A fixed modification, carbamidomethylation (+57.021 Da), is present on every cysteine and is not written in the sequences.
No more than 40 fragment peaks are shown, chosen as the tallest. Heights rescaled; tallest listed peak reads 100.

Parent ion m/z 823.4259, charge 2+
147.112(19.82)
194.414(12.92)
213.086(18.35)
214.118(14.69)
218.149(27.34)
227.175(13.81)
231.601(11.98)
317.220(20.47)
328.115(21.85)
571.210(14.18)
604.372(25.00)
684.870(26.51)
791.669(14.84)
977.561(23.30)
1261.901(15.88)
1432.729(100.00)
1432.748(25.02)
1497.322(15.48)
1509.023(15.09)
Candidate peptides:
1. VNPDDQLM[Oxidation]LSSLVAK - probable
Molecular formula: C70H120N18O25S
Monoisotopic mass: 1644.8393 Da
Precursor error: -1.2 ppm
Matched intensity: 56%
Bond coverage: 5 of 14
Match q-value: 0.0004
Organism: Trichoplusia ni
Observed mass: 1644.837 Da
Fragment annotation:
m/z 147.112: y1
m/z 218.149: y2
m/z 317.220: y3
m/z 977.561: y9
m/z 1432.729: y13
m/z 214.118: b2
m/z 213.086: internal PD
m/z 328.115: internal PDD

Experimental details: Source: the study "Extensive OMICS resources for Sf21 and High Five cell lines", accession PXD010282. The study's record names Spodoptera frugiperda and Trichoplusia ni. Recorded for this sample: strain: High Five; material: cells; extract: tryptic peptides, high pH reversed-phase prefractionated; method: MaxQuant Andromeda peak list, HCD FTMS. Enzyme: trypsin. Charge deconvolution was applied to those fragments whose charge was readable.